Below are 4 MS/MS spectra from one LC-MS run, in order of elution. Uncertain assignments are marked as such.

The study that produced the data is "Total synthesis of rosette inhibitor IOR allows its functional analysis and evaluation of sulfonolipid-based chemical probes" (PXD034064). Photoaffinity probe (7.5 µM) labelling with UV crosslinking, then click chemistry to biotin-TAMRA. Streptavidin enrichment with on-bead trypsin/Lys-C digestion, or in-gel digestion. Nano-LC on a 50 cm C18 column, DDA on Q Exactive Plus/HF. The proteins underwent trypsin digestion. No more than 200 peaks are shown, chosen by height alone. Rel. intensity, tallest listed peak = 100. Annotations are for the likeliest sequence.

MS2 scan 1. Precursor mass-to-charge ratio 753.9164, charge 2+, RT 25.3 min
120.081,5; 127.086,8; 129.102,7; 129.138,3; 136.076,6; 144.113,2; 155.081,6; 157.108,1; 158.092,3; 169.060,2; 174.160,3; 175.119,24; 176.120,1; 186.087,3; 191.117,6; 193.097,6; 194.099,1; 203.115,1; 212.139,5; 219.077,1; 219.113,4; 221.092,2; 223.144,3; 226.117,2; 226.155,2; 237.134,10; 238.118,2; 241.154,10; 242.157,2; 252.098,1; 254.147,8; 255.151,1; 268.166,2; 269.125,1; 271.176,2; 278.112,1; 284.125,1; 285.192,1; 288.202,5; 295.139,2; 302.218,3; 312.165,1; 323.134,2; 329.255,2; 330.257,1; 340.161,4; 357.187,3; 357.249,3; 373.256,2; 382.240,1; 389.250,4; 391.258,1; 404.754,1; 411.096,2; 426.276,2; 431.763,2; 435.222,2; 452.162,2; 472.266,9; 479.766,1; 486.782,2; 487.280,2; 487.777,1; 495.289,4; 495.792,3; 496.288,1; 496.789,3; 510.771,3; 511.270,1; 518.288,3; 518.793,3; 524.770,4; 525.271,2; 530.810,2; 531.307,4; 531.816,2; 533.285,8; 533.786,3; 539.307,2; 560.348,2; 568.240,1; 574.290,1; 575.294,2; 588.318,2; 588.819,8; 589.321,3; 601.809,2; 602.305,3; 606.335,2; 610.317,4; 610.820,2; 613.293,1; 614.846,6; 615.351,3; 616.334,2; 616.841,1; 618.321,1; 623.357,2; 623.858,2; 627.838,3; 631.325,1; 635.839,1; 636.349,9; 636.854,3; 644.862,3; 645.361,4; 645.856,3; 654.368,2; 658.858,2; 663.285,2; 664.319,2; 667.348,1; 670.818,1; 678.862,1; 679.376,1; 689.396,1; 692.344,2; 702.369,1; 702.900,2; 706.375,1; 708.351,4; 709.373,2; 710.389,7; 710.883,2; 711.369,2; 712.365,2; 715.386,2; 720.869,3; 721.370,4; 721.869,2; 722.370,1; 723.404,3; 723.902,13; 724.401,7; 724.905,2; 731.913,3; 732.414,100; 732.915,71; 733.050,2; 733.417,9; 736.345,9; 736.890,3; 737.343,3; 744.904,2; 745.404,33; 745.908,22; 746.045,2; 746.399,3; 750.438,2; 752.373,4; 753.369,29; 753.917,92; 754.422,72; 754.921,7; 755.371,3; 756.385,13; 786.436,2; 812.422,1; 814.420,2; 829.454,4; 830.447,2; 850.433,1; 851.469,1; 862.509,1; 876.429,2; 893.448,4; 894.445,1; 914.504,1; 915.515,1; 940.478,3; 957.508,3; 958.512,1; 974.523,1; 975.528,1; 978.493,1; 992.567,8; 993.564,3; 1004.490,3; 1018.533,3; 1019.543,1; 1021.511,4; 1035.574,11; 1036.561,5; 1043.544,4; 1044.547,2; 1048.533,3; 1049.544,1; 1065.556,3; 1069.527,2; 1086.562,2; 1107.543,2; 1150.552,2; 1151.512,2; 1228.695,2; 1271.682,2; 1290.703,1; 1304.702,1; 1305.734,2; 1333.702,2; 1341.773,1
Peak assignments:
175.119,y1 +R
288.202,y2 +L
750.438,y6
1035.574,y9 +PST
518.288,y9 2+
644.862,y11 2+ +PR
219.113,b2 +FA
472.266,b4 +PR
814.420,b8
1048.533,b10 +PH
524.770,b10 2+
610.317,b11 2+ +K(carb)
157.108,y1-H2O
158.092,y1-NH3
271.176,y2-NH3
1018.533,y9-NH3
636.349,y11-NH3 2+
601.809,b11-NH3 2+
191.117,a2
745.404,p-NH3 2+
753.917,p 2+
120.081,immonium F
176.120,y1 iso1
518.793,y9 2+ iso1
525.271,b10 2+ iso1
602.305,b11-NH3 2+ iso1
610.820,b11 2+ iso1
636.854,y11-NH3 2+ iso1
645.361,y11 2+ iso1
645.856,y11 2+ iso2
745.908,p-NH3 2+ iso1
754.422,p 2+ iso1
754.921,p 2+ iso2
1019.543,y9-NH3 iso1
1049.544,b10 iso1
Assignment: FAPRPSTGPHK(carb)LR (0.90)
Precursor error: -2.2 ppm
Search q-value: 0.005
Residues the ladder does not order: F1-A2, P3-R4, P5-T7, P9-H10

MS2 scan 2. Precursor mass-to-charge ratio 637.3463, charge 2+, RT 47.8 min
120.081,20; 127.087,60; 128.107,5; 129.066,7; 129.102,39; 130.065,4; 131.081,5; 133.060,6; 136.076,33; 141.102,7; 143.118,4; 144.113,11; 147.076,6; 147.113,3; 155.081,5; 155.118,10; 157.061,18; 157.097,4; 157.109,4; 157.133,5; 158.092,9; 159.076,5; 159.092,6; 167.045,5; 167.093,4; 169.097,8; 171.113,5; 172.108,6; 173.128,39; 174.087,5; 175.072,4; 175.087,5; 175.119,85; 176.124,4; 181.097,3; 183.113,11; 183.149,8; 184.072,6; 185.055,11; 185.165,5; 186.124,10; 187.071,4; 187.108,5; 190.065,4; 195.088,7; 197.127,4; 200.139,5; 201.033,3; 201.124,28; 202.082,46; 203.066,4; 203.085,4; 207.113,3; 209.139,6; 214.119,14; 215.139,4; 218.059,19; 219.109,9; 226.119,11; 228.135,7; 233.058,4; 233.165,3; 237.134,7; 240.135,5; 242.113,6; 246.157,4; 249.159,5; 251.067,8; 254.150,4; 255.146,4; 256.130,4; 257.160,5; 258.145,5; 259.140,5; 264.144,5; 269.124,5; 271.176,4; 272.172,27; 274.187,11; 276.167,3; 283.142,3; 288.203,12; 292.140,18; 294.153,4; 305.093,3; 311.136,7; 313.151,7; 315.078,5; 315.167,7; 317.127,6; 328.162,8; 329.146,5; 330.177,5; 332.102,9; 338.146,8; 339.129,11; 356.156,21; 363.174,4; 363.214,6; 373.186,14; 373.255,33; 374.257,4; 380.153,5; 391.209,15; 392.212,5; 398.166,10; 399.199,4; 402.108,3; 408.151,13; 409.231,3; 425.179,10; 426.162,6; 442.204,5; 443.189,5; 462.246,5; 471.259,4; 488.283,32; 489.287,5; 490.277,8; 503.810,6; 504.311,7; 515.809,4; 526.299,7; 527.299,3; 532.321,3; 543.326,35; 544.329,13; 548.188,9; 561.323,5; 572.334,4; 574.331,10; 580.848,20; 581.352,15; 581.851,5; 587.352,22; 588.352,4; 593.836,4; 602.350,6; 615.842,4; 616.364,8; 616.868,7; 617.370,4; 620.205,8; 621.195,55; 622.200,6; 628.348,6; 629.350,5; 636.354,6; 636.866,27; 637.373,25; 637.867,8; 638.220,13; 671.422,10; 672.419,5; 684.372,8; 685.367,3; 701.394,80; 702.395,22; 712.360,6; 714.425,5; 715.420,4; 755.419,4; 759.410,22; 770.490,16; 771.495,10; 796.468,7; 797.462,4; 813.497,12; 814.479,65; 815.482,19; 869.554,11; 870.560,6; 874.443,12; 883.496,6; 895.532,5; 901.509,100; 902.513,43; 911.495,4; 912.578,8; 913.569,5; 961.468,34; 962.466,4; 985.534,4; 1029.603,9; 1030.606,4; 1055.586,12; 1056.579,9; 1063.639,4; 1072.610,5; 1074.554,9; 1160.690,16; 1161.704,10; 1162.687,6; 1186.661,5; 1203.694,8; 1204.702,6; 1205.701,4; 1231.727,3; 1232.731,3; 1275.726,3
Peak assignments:
175.119,y1 +R
274.187,y2 +V
373.255,y3 +V
488.283,y4 +D
587.352,y5 +V
701.394,y6 +N
814.479,y7 +I
901.509,y8 +S
1072.610,y9 +K(carb)
1186.661,y10 +N
593.836,y10 2+
202.082,b2 +SN
373.186,b3 +K(carb)
157.109,y1-H2O
158.092,y1-NH3
257.160,y2-NH3
471.259,y4-NH3
684.372,y6-NH3
796.468,y7-H2O
883.496,y8-H2O
1055.586,y9-NH3
184.072,b2-H2O
185.055,b2-NH3
356.156,b3-NH3
442.204,b4-H2O
443.189,b4-NH3
174.087,a2
315.167,SIN internal
329.146,NVD internal
176.124,y1 iso1
203.085,b2 iso1
374.257,y3 iso1
489.287,y4 iso1
588.352,y5 iso1
702.395,y6 iso1
815.482,y7 iso1
902.513,y8 iso1
Assignment: SNK(carb)SINVDVVR (0.90)
Precursor error: -0.4 ppm
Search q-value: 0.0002
Residues the ladder does not order: none

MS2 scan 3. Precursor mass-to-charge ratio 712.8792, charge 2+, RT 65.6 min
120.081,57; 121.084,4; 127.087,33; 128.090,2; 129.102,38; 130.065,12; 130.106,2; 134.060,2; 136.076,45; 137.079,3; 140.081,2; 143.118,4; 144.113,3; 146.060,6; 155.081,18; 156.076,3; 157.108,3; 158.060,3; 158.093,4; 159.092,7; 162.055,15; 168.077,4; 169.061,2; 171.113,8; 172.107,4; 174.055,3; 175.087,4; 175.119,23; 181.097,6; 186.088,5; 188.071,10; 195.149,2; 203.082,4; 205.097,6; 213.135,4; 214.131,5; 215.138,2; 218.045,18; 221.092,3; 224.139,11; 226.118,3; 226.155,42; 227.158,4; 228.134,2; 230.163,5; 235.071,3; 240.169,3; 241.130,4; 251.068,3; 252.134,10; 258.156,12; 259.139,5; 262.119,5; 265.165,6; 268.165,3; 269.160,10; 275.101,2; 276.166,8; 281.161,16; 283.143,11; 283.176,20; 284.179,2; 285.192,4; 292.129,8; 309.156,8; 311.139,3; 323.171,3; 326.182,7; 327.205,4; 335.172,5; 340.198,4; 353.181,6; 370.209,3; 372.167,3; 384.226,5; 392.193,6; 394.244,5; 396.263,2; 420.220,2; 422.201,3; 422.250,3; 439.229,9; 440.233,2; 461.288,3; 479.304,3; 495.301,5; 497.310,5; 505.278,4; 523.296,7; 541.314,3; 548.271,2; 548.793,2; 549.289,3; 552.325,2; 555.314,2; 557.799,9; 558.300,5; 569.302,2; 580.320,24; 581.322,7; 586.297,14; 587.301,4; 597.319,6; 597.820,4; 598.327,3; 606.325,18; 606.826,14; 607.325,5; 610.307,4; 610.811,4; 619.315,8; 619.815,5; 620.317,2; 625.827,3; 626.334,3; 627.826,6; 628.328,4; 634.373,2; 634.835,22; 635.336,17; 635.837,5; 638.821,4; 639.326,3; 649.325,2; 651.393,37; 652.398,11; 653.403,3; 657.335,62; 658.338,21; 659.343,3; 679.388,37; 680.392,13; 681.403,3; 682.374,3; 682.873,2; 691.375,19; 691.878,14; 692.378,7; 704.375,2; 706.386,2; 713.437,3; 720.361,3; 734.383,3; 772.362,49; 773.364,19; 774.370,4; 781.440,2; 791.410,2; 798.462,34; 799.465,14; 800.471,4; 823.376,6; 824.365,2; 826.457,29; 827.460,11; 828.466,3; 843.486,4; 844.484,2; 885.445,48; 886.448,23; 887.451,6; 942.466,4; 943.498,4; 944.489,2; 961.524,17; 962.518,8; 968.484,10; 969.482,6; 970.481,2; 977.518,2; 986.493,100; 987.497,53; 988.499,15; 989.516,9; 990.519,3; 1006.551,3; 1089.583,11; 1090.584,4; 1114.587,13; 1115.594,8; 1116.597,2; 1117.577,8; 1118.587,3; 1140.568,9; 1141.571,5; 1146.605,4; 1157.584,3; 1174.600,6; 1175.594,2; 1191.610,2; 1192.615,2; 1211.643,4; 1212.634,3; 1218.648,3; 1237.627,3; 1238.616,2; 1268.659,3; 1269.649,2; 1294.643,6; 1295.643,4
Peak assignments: no ion series assigned
Assignment: not identified

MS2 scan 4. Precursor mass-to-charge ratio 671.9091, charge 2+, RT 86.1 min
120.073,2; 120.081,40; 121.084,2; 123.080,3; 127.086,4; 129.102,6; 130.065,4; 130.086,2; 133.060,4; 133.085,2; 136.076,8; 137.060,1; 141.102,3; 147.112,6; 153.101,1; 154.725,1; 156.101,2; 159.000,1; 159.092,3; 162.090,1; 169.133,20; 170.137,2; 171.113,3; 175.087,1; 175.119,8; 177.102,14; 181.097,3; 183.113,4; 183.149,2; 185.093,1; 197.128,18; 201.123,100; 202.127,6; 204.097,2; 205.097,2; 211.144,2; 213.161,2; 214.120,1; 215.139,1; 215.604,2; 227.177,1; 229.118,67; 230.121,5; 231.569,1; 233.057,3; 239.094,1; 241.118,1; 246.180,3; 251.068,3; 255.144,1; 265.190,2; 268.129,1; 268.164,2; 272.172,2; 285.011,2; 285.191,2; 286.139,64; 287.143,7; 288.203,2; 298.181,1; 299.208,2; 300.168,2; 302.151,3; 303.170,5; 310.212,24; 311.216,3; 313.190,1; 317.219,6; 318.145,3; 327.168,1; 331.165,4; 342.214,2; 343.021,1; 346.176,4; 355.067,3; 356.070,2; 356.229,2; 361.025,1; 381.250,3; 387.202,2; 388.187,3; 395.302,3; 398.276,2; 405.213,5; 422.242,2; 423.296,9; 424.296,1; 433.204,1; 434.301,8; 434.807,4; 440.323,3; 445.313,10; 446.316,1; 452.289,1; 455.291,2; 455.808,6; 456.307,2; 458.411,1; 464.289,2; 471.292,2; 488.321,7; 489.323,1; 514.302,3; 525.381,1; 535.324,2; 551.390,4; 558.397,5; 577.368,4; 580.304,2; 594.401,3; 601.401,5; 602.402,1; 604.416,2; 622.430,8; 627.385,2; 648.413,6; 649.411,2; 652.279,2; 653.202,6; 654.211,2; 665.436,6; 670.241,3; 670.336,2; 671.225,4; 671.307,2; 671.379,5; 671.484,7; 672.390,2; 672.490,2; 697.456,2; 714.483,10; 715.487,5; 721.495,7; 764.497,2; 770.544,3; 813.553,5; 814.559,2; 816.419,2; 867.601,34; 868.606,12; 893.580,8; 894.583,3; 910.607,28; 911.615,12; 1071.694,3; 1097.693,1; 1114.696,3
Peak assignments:
147.112,y1 +K
246.180,y2 +V
317.219,y3 +A
488.321,y4 +K(carb)
601.401,y5 +I
714.483,y6 +L
813.553,y7 +V
910.607,y8 +P
455.808,y8 2+
1114.696,y10 +GF
229.118,b2 +DI
286.139,b3 +G
433.204,b4 +F
129.102,y1-H2O
130.086,y1-NH3
299.208,y3-H2O
471.292,y4-NH3
697.456,y6-NH3
893.580,y8-NH3
268.129,b3-H2O
201.123,a2
405.213,a4
169.133,PV-CO internal
171.113,IG internal
177.102,GF-CO internal
197.128,PV internal
205.097,GF internal
213.161,VL internal
227.177,LI internal
285.191,IK(carb) internal
302.151,GFP internal
310.212,PVL internal
342.214,K(carb)AV internal
356.229,IK(carb)A internal
398.276,LIK(carb) internal
423.296,PVLI internal
665.436,PVLIK(carb)A internal
120.081,immonium F
121.084,immonium F iso1
170.137,PV-CO internal iso1
202.127,a2 iso1
230.121,b2 iso1
287.143,b3 iso1
311.216,PVL internal iso1
424.296,PVLI internal iso1
456.307,y8 2+ iso1
489.323,y4 iso1
602.402,y5 iso1
715.487,y6 iso1
814.559,y7 iso1
894.583,y8-NH3 iso1
911.615,y8 iso1
Assignment: DIGFPVLIK(carb)AVK (0.90)
Precursor error: +1.2 ppm
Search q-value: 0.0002
Residues the ladder does not order: D1-I2